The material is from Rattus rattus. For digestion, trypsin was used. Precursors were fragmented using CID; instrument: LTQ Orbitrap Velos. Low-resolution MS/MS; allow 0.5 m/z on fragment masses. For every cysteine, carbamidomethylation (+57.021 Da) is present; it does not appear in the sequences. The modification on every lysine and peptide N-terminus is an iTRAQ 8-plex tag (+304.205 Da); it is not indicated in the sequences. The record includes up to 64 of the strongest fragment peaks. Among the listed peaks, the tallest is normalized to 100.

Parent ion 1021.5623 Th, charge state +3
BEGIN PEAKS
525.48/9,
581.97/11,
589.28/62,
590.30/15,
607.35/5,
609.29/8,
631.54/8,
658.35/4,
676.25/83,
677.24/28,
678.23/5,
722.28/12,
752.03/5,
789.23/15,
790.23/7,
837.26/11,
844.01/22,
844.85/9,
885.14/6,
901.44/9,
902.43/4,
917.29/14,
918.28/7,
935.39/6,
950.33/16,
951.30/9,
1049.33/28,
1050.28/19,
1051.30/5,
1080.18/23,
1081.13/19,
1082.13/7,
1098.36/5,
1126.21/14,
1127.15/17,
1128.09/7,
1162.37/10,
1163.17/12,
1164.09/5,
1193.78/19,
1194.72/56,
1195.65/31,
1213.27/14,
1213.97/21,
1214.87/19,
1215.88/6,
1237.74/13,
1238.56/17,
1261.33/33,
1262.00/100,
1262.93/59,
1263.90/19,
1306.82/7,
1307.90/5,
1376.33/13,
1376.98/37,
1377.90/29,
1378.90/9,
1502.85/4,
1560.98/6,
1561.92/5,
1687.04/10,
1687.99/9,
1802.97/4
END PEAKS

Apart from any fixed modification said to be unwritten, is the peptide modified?
None to report.

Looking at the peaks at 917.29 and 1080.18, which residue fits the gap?
The spacing of 162.89 matches tyrosine (Y), whose residue mass is 163.06.

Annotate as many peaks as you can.
- 589.28: y5
- 676.25: y6 +S
- 789.23: y7 +I
- 917.29: y8 +Q
- 1080.18: y9 +Y
- 1502.85: y13
- 752.03: y13++
- 844.01: y15++ +PS
- 901.44: y16++ +D
- 1213.97: y22++
- 837.26: b5
- 950.33: b6 +L
- 1049.33: b7 +V
- 1162.37: b8 +L
- 581.97: b8++
- 1261.33: b9 +V
- 935.39: b15++
- 1237.74: b20++
- 609.29: a3
- 590.30: y5 isotope
- 677.24: y6 isotope
- 790.23: y7 isotope
- 918.28: y8 isotope
- 951.30: b6 isotope
- 1050.28: b7 isotope
- 1081.13: y9 isotope

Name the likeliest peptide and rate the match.
ANFAELVLVDPSPVLIYQISPSETR (99%)

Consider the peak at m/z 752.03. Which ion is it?
The annotation at m/z 752.03 is y13++, which stands for the last 13 residues (PVLIYQISPSETR), charge 2+.

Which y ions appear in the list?
y5, y6, y7, y8, y9, y13, y15, y16 and y22.